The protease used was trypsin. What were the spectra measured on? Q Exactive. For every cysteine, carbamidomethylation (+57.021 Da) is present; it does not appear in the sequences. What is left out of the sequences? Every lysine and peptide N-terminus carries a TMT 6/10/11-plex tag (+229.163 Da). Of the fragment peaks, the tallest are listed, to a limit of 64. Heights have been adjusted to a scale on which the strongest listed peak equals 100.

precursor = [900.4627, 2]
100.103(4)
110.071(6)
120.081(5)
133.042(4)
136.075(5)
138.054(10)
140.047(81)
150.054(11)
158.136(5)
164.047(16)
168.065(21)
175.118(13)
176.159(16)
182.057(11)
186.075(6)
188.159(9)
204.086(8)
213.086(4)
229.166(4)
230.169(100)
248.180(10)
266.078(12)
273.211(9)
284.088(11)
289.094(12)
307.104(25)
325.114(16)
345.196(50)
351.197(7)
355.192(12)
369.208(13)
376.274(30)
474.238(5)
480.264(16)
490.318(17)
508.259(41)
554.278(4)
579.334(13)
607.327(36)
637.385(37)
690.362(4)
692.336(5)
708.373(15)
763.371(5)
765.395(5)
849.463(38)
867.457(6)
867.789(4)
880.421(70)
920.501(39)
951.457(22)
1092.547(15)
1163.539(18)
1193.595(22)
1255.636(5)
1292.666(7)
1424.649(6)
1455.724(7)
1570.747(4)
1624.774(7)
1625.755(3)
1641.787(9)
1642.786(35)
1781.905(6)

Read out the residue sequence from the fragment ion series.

The precursor has m/z 900.4627 and charge 2+, which gives a neutral mass of 1798.911 Da.

y fragments, read from the C-terminus, starting with one water and one proton (19.018):
y1 376.274: +357.256 = K(+229.16)
y2 490.318: +114.044 = N
y3 637.385: +147.067 = F
y5 849.463: +212.078 = maybe D + P; order not shown
y6 920.501: +71.038 = A
y8 1092.547: +172.046 = maybe D + G; order not shown
y9 1193.595: +101.048 = T
y10 1292.666: +99.071 = V
y11 1455.724: +163.058 = Y
The whole peptide (MH+) lies 344.19 above the last y ion, matching D with the terminal +229.16

The b ladder begins at 1.007 (a proton) and is read from the N-terminus:
b1 345.196: +344.189 = D with the terminal +229.16
b2 508.259: +163.063 = Y
b3 607.327: +99.068 = V
b4 708.373: +101.046 = T
b5 765.395: +57.022 = G
b6 880.421: +115.026 = D
b7 951.457: +71.036 = A
b9 1163.539: +212.082 = maybe D + P; order not shown
b11 1424.649: +261.110 = maybe F + N; order not shown
Delta (MH+ - H2O - last b): 357.26 = K(+229.16)

Putting the steps together: DYVTGDA<212.082>FNK. This is not a full sequence.

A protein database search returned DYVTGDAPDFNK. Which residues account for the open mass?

Gap 212.082 -> PD (212.080)
The whole peptide comes to 1798.914 Da, against 1798.911 measured.

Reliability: very high
Assigned peaks:
  120.081 imm F
  136.075 imm Y
  213.086 int(PD)
  230.169 intact tag
  345.196 b1
  376.274 y1
  480.264 a2
  490.318 y2
  508.259 b2
  579.334 a3
  607.327 b3
  637.385 y3
  690.362 b4-18
  708.373 b4
  765.395 b5
  849.463 y5
  880.421 b6
  920.501 y6
  951.457 b7
  1092.547 y8
  1163.539 b9
  1193.595 y9
  1292.666 y10
  1424.649 b11
  1455.724 y11